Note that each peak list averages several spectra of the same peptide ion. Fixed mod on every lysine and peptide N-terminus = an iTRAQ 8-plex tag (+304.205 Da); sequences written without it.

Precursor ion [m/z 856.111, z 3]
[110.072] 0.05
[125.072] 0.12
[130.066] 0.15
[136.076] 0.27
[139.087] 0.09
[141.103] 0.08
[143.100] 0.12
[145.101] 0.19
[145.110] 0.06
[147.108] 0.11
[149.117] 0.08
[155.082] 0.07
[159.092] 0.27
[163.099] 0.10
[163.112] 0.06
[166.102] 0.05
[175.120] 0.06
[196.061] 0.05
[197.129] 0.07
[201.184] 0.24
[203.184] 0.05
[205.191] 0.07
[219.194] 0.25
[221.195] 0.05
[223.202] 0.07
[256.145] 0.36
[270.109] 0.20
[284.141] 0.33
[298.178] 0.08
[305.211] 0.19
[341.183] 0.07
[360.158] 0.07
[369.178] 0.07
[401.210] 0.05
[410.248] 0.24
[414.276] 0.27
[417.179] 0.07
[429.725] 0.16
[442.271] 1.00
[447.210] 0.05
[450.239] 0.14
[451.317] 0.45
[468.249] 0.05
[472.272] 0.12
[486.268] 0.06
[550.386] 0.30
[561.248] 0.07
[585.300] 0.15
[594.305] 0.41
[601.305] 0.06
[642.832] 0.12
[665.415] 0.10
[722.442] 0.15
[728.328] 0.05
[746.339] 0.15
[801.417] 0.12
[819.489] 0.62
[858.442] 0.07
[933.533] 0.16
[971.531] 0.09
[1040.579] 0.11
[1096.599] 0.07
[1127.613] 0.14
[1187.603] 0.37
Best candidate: HPFDGITDPWYNPGDVK
Probability: 99%
Modifications: only the fixed ones
Molecular formula: C105[13C]14H172N28[15N]2O33
Theoretical neutral mass: 2565.3113 Da
Intensity explained: 69%
Bond coverage: 13 of 16
Protein's organism: Escherichia coli
Peak assignments:
[110.072] 0.05 imm. H
[125.072] 0.12 ?
[130.066] 0.15 ?
[136.076] 0.27 imm. Y
[139.087] 0.09 ?
[141.103] 0.08 ?
[143.100] 0.12 ?
[145.101] 0.19 ?
[145.110] 0.06 ?
[147.108] 0.11 ?
[149.117] 0.08 ?
[155.082] 0.07 int PG
[159.092] 0.27 imm. W
[163.099] 0.10 ?
[163.112] 0.06 ?
[166.102] 0.05 ?
[175.120] 0.06 ?
[196.061] 0.05 ?
[197.129] 0.07 ?
[201.184] 0.24 ?
[203.184] 0.05 ?
[205.191] 0.07 ?
[219.194] 0.25 ?
[221.195] 0.05 ?
[223.202] 0.07 ?
[256.145] 0.36 int PW-CO
[270.109] 0.20 int PGD
[284.141] 0.33 int PW
[298.178] 0.08 ?
[305.211] 0.19 tag ion
[341.183] 0.07 ?
[360.158] 0.07 int PFD
[369.178] 0.07 int PGDV
[401.210] 0.05 b4++
[410.248] 0.24 y5++
[414.276] 0.27 a1+
[417.179] 0.07 int PFDG
[429.725] 0.16 b5++
[442.271] 1.00 b1+
[447.210] 0.05 int PWY
[450.239] 0.14 ?
[451.317] 0.45 y1+
[468.249] 0.05 ?
[472.272] 0.12 ?
[486.268] 0.06 b6++
[550.386] 0.30 y2+
[561.248] 0.07 int PWYN
[585.300] 0.15 b8-H2O++
[594.305] 0.41 b8++
[601.305] 0.06 ?
[642.832] 0.12 b9++
[665.415] 0.10 y3+
[722.442] 0.15 y4+
[728.328] 0.05 ?
[746.339] 0.15 ?
[801.417] 0.12 b4+
[819.489] 0.62 y5+
[858.442] 0.07 b5+
[933.533] 0.16 y6+
[971.531] 0.09 b6+
[1040.579] 0.11 ?
[1096.599] 0.07 y7+
[1127.613] 0.14 ?
[1187.603] 0.37 b8+

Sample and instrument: The sample comes from Escherichia coli. Fragmentation mode: HCD.